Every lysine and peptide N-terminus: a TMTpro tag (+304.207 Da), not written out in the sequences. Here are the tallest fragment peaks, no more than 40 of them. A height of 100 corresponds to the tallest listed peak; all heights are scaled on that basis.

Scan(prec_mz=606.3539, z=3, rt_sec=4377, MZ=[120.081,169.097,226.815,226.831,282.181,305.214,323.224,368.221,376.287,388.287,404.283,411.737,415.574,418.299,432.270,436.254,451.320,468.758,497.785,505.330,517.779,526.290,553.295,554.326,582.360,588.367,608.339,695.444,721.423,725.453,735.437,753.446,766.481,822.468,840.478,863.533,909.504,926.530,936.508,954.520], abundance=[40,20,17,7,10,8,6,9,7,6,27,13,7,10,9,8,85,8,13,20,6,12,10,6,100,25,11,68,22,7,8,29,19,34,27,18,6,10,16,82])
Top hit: VTTFSNPALMK (secure, 99%)
PTMs: only the fixed ones
Chemical formula: C70[13C]14H139N15[15N]4O22S
Calculated mass: 1816.0414 Da
Error: -0.8 ppm
Matched intensity: 79%
Bonds covered: 9 of 10
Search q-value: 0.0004
Protein match: Soluble lytic murein transglycosylase (Bd2711, Q6MJQ8)
Position in protein: 520-530
Taxon: Bdellovibrio bacteriovorus
Annotated peaks: 451.320 y1, 582.360 y2, 695.444 y3, 766.481 y4, 863.533 y5, 432.270 y5++, 404.283 b1, 505.330 b2, 753.446 b4, 840.478 b5, 954.520 b6, 588.367 b3-H2O, 735.437 b4-H2O, 822.468 b5-H2O, 936.508 b6-H2O, 376.287 a1, 725.453 a4, 926.530 a6, 169.097 internal-PA, 282.181 internal-PAL, 120.081 immonium F, 305.214 tag ion

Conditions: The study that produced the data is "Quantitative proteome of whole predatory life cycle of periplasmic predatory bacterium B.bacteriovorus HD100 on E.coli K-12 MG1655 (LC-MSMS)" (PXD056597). The sample was prepared from Bdellovibrio bacteriovorus HD100. The sample: strain: HD100 and K-12 MG1655; material: cell pellet; genotype: wild type; medium: Ca/HEPES buffer. The peptides come from proteins digested with trypsin. Data acquired on Orbitrap Fusion Lumos.